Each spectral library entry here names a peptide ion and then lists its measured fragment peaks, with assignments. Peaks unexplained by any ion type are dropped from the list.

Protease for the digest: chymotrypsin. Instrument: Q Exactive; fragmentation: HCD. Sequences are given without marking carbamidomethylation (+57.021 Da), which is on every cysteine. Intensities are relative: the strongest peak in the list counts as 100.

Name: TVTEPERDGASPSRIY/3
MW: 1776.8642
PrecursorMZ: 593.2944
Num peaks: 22
173.128 67 a2
182.080 1 y1
201.123 16 b2
203.101 4 TE-CO internal
231.097 4 TE internal
284.158 2 b3-H2O
302.170 3 b3
561.289 4 y10(2+)
587.292 1 prec-H2O(3+)
635.344 5 y5
665.334 1 y12-H2O(2+)
665.823 5 y12-NH3(2+)
674.334 50 y12(2+)
722.383 1 y6
729.852 2 y13-H2O(2+)
738.853 12 y13(2+)
780.380 6 y14-H2O(2+)
780.870 3 y14-NH3(2+)
789.379 100 y14(2+)
838.909 1 y15(2+)
850.443 5 y8
1330.632 1 y12-NH3
ID confidence: confident, 99%